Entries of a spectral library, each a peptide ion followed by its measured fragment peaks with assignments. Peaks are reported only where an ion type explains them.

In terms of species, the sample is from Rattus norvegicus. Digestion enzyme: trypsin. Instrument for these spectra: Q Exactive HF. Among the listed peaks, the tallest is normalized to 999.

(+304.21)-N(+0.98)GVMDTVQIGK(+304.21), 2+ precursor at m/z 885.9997
305.215 = 101 <tag ion>
420.242 = 462 <b1>
451.320 = 115 <y1>
477.266 = 26 <b2>
508.342 = 286 <y2>
548.337 = 32 <a3>
576.331 = 83 <b3>
621.426 = 155 <y3>
707.372 = 50 <b4>
732.458 = 41 <y4-NH3>
749.485 = 156 <y4>
822.399 = 199 <b5>
848.553 = 59 <y5>
876.995 = 46 <precursor-H2O 2+>
905.436 = 38 <b6-H2O>
923.447 = 100 <b6>
949.600 = 137 <y6>
994.521 = 34 <a7>
1004.505 = 44 <b7-H2O>
1022.515 = 139 <b7>
1064.628 = 52 <y7>
1122.584 = 44 <a8>
1150.574 = 243 <b8>
1195.666 = 50 <y8>
1263.659 = 132 <b9>
1320.679 = 40 <b10>
1351.759 = 259 <y10>
1770.992 = 999 <precursor>
Estimated probability: 0.99

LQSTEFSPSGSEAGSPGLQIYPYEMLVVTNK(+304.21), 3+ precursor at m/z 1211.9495
120.081 = 54 <Imm-F>
136.076 = 110 <Imm-Y>
155.082 = 58 <int. PG>
233.129 = 155 <int. YP-CO>
242.150 = 138 <b2>
261.124 = 189 <int. YP>
268.166 = 71 <int. PGL>
305.215 = 103 <tag ion>
390.166 = 424 <int. PYE>
396.224 = 306 <int. PGLQ>
451.320 = 358 <y1>
509.309 = 150 <int. PGLQI>
521.207 = 261 <int. PYEM>
529.227 = 50 <int. PSGSEA>
553.229 = 93 <int. YPYE>
559.272 = 55 <b5>
565.363 = 537 <y2>
634.291 = 253 <int. PYEML>
649.384 = 58 <y3-NH3>
666.411 = 999 <y3>
672.372 = 110 <int. PGLQIY>
733.361 = 183 <int. PYEMLV>
748.453 = 67 <y4-NH3>
765.480 = 998 <y4>
775.364 = 64 <b7-H2O>
793.375 = 83 <b7>
864.548 = 518 <y5>
977.632 = 213 <y6>
1108.673 = 151 <y7>
1303.583 = 46 <b13-H2O>
1321.593 = 67 <b13>
1447.630 = 138 <b15-H2O>
1465.644 = 181 <b15>
1480.813 = 61 <y10-NH3>
1497.834 = 496 <y10>
1660.897 = 165 <y11>
1732.800 = 48 <b18>
Estimated probability: 0.99

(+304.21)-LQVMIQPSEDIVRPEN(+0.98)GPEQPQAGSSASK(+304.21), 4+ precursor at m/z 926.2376
198.123 = 63 <int. QP-CO>
226.118 = 291 <int. QP>
242.150 = 39 <int. IQ>
297.156 = 161 <int. PQA>
305.214 = 50 <tag ion>
337.151 = 42 <int. PEQ-H2O>
354.177 = 67 <int. QPQ>
355.159 = 38 <int. PEQ>
418.298 = 143 <b1>
429.161 = 90 <int. PSED>
441.209 = 35 <int. PQAGS>
451.320 = 245 <y1>
538.352 = 560 <y2>
546.357 = 253 <b2>
559.810 = 37 <y9-H2O 2+>
609.389 = 333 <y3>
617.430 = 38 <a3>
645.425 = 599 <b3>
696.421 = 330 <y4>
776.466 = 741 <b4>
783.453 = 227 <y5>
822.464 = 66 <y6-H2O>
840.474 = 538 <y6>
889.549 = 432 <b5>
893.503 = 47 <y7-H2O>
911.512 = 364 <y7>
1017.608 = 505 <b6>
1039.571 = 50 <y8>
1119.600 = 86 <y9-NH3>
1136.623 = 571 <y9>
1445.764 = 43 <b10>
1547.800 = 36 <y13>
1814.016 = 408 <b13>
2040.109 = 182 <b15>
2045.016 = 41 <y17>
2137.120 = 65 <b16-H2O>
2155.139 = 923 <b16>
2212.162 = 183 <b17>
2410.268 = 63 <a19>
2421.242 = 49 <b19-NH3>
2438.257 = 394 <b19>
2538.320 = 244 <a20>
2548.297 = 117 <b20-H2O>
2566.314 = 999 <b20>
2667.310 = 41 <y23-H2O>
2685.328 = 114 <y23>
2791.427 = 49 <b22>
Estimated probability: 0.98